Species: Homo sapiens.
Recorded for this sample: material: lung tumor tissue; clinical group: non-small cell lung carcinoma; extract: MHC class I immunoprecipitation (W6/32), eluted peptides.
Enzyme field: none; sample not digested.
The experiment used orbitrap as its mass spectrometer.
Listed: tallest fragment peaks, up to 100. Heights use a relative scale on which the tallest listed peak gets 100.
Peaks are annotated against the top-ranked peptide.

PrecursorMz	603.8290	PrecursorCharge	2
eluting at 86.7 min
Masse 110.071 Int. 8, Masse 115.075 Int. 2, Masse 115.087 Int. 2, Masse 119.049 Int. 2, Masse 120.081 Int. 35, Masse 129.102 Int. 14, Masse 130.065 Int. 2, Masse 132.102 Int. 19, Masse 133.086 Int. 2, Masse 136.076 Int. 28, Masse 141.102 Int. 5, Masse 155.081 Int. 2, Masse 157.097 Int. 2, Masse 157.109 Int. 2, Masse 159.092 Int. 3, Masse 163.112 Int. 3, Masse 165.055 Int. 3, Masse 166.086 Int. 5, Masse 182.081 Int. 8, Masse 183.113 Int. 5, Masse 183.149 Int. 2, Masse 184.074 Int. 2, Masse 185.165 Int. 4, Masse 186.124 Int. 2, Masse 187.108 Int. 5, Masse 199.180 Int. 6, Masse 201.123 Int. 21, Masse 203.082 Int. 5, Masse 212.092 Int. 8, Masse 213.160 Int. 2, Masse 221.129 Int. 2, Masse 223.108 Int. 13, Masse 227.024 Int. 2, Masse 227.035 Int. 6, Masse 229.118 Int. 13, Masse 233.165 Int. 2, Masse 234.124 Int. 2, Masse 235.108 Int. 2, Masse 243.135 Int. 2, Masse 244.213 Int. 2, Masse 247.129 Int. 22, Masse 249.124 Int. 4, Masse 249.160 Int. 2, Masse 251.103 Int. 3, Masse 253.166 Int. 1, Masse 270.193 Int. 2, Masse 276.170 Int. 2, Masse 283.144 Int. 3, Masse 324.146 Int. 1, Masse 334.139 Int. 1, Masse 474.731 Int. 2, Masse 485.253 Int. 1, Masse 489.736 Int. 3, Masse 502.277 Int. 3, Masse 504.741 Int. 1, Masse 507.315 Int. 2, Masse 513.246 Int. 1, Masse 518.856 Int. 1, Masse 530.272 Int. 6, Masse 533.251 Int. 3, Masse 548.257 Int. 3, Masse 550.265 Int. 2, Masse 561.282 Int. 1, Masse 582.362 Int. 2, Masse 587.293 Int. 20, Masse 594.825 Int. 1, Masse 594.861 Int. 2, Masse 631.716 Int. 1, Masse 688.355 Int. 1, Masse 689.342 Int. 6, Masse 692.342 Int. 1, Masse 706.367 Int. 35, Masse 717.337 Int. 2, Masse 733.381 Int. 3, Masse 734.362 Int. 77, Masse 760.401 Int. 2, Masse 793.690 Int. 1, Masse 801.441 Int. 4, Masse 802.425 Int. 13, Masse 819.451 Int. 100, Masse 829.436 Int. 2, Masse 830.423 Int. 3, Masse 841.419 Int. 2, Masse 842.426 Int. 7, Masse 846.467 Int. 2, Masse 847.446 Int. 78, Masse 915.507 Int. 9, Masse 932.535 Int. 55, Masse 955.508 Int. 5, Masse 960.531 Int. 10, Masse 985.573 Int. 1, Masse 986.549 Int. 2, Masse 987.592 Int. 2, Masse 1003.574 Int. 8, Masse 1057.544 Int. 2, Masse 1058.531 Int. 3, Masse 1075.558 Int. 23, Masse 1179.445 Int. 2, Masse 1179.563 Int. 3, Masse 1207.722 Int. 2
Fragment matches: 132.102 y1 +L | 247.129 y2 +D | 530.272 b4 | 587.293 b5 +G | 734.362 b6 +F | 847.446 b7 +L | 960.531 b8 +I | 1075.558 b9 +D | 229.118 y2-H2O | 513.246 b4-NH3 | 717.337 b6-NH3 | 829.436 b7-H2O | 830.423 b7-NH3 | 1057.544 b9-H2O | 1058.531 b9-NH3 | 502.277 a4 | 706.367 a6 | 819.451 a7 | 932.535 a8 | 594.825 precursor-H2O++ | 334.139 internal FEG | 120.081 imm. F
Putative peptide: RPFEGFLIDL, 99%
PTMs: none; Formula: C58H87N13O15; Precursor mass error: -0.8 ppm; Share of listed intensity explained: 62%; Bond coverage: 6 of 9; From protein: Cyclin-H (CCNH, P51946); Residues: 165-174; Order not shown by the fragments: R1-E4